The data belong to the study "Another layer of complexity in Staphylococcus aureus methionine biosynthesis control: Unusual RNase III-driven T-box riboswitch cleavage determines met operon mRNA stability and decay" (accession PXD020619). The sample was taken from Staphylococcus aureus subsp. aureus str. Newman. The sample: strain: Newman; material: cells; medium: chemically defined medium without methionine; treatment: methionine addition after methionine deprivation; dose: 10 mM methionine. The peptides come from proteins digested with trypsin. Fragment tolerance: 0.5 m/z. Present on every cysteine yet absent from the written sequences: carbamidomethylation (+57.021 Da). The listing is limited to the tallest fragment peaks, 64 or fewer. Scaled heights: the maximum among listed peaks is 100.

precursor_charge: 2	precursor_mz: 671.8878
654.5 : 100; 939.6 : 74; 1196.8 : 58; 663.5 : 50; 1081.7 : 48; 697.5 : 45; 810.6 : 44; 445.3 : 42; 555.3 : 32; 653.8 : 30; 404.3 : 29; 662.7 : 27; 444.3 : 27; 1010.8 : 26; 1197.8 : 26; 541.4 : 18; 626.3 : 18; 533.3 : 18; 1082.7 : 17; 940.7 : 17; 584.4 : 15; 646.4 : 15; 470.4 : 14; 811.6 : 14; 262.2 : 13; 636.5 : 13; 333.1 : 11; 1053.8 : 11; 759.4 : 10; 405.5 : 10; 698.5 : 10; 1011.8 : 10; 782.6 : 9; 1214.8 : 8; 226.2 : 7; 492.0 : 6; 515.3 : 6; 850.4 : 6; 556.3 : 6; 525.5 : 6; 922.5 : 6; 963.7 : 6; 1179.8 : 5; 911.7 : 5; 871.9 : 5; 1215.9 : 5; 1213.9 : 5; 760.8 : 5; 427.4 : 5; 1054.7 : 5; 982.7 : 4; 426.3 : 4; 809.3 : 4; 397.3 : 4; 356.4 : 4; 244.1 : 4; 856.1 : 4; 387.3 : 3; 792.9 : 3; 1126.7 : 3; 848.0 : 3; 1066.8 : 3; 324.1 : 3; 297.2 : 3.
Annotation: y2 +DK = 262.2; y4 +AA = 404.3; y5 +E = 533.3; y6 +I = 646.4; y7 +I = 759.4; b5 = 584.4; b6 +I = 697.5; b7 +I = 810.6; b8 +E = 939.6; b8 2+ = 470.4; b9 +A = 1010.8; b10 +A = 1081.7; b10 2+ = 541.4; b11 +D = 1196.8; y2-H2O = 244.1; y4-NH3 = 387.3; y5-H2O = 515.3; b11-NH3 = 1179.8; a3 = 356.4; a8 = 911.7; a9 = 982.7; precursor-H2O 2+ = 662.7; b6 13C = 698.5; b7 13C = 811.6; b8 13C = 940.7; b9 13C = 1011.8; b10 13C = 1082.7; b11 13C = 1197.8
Hits: {"RLNSIIIEAADK": "99%"}
Monoisotopic mass: 1341.7616 Da; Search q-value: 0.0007; Protein: Methylenetetrahydrofolate--tRNA-(uracil-5-)-methyltransferase TrmFO (trmFO, A6QGF1)